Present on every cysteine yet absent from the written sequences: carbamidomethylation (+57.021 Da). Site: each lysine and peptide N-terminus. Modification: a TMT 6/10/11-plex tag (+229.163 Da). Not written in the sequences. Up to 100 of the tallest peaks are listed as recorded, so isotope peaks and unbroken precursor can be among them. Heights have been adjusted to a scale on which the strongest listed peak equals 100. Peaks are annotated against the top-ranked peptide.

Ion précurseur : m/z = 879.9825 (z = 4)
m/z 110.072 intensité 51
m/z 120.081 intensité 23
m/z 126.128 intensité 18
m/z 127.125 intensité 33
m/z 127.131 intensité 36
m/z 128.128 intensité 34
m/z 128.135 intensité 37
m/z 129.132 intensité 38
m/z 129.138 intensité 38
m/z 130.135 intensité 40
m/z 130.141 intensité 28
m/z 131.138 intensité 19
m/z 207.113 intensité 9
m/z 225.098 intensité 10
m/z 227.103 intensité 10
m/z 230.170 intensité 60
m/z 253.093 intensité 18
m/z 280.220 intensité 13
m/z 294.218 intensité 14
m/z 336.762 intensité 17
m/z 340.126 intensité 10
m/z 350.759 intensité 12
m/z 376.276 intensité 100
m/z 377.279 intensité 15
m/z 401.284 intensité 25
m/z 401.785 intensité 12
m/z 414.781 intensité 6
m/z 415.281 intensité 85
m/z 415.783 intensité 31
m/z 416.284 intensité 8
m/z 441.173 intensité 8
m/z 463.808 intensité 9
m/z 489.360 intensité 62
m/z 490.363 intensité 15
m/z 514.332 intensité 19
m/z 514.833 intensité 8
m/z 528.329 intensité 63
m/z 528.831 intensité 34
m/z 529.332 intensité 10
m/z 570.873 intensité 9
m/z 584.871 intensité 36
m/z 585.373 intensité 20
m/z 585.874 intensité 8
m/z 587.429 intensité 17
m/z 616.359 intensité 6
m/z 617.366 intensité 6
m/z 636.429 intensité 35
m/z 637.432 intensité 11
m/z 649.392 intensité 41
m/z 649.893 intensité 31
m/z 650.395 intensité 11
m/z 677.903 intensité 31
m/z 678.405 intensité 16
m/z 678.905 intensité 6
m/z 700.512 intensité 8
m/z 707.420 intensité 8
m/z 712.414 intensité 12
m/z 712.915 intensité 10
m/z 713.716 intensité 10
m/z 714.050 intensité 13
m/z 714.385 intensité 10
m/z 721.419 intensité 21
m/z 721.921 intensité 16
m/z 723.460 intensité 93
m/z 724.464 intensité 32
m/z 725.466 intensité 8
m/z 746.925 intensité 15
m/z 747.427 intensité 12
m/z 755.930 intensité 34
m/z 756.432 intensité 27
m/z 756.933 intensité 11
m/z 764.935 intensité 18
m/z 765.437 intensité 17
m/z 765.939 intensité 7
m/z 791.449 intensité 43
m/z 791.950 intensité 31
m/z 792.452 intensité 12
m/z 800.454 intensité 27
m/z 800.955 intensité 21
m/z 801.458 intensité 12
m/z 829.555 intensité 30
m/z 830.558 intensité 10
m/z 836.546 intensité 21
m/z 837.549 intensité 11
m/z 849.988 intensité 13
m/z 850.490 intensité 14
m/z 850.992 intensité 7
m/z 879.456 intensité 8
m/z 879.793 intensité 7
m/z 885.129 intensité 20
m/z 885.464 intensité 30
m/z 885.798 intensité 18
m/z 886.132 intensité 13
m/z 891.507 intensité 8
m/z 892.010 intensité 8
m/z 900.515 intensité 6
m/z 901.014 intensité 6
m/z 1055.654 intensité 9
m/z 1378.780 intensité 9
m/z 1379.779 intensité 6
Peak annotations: 376.28 (y1) | 489.36 (y2) | 636.43 (y3) | 723.46 (y4) | 836.55 (y5) | 1378.78 (y11) | 587.43 (b1) | 294.22 (b1 2+) | 700.51 (b2) | 350.76 (b2 2+) | 829.56 (b3) | 415.28 (b3 2+) | 463.81 (b4 2+) | 1055.65 (b5) | 528.33 (b5 2+) | 584.87 (b6 2+) | 649.39 (b7 2+) | 677.90 (b8 2+) | 721.42 (b9 2+) | 764.94 (b10 2+) | 800.45 (b11 2+) | 849.99 (b12 2+) | 900.52 (b13 2+) | 713.72 (b16 3+) | 712.41 (b9-H2O 2+) | 755.93 (b10-H2O 2+) | 791.45 (b11-H2O 2+) | 891.51 (b13-H2O 2+) | 225.10 (int SH) | 227.10 (int EP) | 253.09 (int HD) | 340.13 (int SHD) | 441.17 (int TSHD) | 110.07 (immonium H) | 120.08 (immonium F) | 230.17 (whole tag) | 126.13 (reporter ion) | 127.13 (reporter ion) | 127.13 (reporter ion) | 128.13 (reporter ion) | 128.14 (reporter ion) | 129.13 (reporter ion) | 129.14 (reporter ion) | 130.14 (reporter ion) | 130.14 (reporter ion) | 131.14 (reporter ion) | 377.28 (y1 M+1) | 415.78 (b3 2+ M+1) | 416.28 (b3 2+ M+2) | 490.36 (y2 M+1) | 528.83 (b5 2+ M+1) | 529.33 (b5 2+ M+2) | 585.37 (b6 2+ M+1) | 585.87 (b6 2+ M+2) | 637.43 (y3 M+1) | 649.89 (b7 2+ M+1) | 650.40 (b7 2+ M+2) | 678.41 (b8 2+ M+1) | 678.91 (b8 2+ M+2) | 712.92 (b9-H2O 2+ M+1) | 714.05 (b16 3+ M+1) | 714.39 (b16 3+ M+2) | 721.92 (b9 2+ M+1) | 724.46 (y4 M+1) | 725.47 (y4 M+2) | 756.43 (b10-H2O 2+ M+1) | 756.93 (b10-H2O 2+ M+2) | 765.44 (b10 2+ M+1) | 765.94 (b10 2+ M+2) | 791.95 (b11-H2O 2+ M+1) | 792.45 (b11-H2O 2+ M+2) | 800.96 (b11 2+ M+1) | 801.46 (b11 2+ M+2) | 830.56 (b3 M+1) | 837.55 (y5 M+1) | 850.49 (b12 2+ M+1) | 850.99 (b12 2+ M+2) | 892.01 (b13-H2O 2+ M+1) | 901.01 (b13 2+ M+1) | 1379.78 (y11 M+1)
Proposed peptide: KIEPELEGSSAVTSHDSSTN(-17.03)GLISFIK (75%) / something unlisted (25%)
Precursor neutral mass: 3515.901 Da

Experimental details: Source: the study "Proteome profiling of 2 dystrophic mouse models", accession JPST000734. Species sampled: Mus musculus. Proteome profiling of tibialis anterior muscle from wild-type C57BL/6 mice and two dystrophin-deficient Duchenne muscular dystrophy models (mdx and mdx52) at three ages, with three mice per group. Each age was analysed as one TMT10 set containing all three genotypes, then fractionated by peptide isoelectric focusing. Sample details: strain: C57BL/6 background; material: tibialis anterior muscle; health: mixed: healthy and Duchenne muscular dystrophy models; time: 16 weeks of age; multiplexed genotypes: wild type, mdx, mdx52 (3 mice each); fraction: IEF fraction 44. Proteolysis: trypsin. Spectra were recorded on Q Exactive using HCD fragmentation.